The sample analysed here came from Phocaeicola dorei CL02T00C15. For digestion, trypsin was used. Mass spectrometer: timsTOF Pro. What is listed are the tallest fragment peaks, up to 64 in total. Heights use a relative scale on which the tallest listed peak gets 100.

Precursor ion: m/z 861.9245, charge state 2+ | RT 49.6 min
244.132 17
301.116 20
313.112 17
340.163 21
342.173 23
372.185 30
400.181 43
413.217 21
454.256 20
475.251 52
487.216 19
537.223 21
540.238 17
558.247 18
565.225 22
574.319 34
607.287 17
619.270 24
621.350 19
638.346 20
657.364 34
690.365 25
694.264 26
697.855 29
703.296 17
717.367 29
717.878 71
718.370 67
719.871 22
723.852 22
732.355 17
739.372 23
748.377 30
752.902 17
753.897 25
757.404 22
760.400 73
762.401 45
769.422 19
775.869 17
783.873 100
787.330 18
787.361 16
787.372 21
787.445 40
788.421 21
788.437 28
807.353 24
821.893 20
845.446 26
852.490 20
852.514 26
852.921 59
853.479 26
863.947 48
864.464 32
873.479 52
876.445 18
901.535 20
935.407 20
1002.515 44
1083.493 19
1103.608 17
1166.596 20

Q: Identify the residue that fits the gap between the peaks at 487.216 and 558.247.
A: Difference 71.031, in line with alanine (A) (residue mass 71.037).

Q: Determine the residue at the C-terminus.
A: Residue: lysine (K).

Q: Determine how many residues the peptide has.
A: Its length is 16 residues.

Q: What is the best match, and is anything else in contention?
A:
- GVN(deam)GASAYELWVNDVK [very likely, 95%]

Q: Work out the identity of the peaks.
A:
y4: 475.251
y5: 574.319
y6: 760.400
y7: 873.479
y8: 1002.515
y12(2+): 697.855
y14(2+): 783.873
b5: 400.181
b6: 487.216
b7: 558.247
y13-H2O(2+): 717.367
b7-H2O: 540.238
b8-H2O: 703.296
a3: 244.132
a5: 372.185
precursor-H2O(2+): 852.921